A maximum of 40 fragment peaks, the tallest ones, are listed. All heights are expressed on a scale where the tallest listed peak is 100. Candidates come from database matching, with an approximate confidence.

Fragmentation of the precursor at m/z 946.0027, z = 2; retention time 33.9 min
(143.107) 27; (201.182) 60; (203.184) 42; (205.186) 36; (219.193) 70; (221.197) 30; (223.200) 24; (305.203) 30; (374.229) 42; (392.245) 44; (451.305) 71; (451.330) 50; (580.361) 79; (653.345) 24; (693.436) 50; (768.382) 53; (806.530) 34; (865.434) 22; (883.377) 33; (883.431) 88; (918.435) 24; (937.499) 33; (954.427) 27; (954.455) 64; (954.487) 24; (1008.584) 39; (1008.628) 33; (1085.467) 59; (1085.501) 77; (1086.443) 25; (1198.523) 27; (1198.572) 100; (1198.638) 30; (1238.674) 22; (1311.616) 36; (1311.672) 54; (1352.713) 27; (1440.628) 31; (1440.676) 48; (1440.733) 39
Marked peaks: 580.361 is y2 | 693.436 is y3 | 806.530 is y4 | 1238.674 is y8 | 1352.713 is y9 | 392.245 is b1 | 653.345 is b3 | 768.382 is b4 | 954.455 is b6 | 1085.501 is b7 | 1198.572 is b8 | 1311.672 is b9 | 1440.676 is b10 | 937.499 is precursor-NH3(2+)
Assignment: [+304.2054]-SFNDDAMLIEK[+304.2054]
Confidence: high, 99%
Modified residues: an iTRAQ 8-plex tag on the N-terminus and an iTRAQ 8-plex tag on K11
Precursor mass error: -5.8 ppm
Intensity explained: 41%
Backbone bonds with an ion: 9 of 10
Source protein: Methylcrotonoyl-CoA carboxylase 1 (MCCC1, A0ABI7YYC7)
Location: 238-248

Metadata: The sample is from Felis catus. Sample details: time: 7 days post-infection. enzyme=trypsin. Source instrument: TripleTOF 5600.